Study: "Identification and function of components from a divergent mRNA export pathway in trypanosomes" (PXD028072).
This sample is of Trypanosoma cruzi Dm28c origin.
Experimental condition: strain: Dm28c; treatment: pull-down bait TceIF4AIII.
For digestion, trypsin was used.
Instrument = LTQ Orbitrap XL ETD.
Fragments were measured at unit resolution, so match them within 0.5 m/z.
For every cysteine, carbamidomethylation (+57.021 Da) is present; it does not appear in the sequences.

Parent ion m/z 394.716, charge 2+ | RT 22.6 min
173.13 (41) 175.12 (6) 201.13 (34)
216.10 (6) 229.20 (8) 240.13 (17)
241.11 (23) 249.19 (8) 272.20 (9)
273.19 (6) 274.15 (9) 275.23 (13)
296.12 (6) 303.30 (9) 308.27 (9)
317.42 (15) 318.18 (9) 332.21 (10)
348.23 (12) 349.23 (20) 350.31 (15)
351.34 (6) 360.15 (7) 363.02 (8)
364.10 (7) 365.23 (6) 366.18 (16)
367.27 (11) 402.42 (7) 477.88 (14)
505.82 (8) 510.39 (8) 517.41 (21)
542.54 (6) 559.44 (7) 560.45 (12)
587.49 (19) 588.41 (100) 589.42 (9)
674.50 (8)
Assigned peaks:
y(1) +R 175.12
y(2) +Q 303.30
y(3) +V 402.42
y(4) +D 517.41
y(5) +A 588.41
b(2) +SL 201.13
b(3) +A 272.20
a(2) 173.13
y(5) 13C 589.42
First choice: SLADVQR
Conf.: very strong
Alternative assignments: none close
PTMs: none | Matched intensity: 42% | Order not shown by the fragments: S1-L2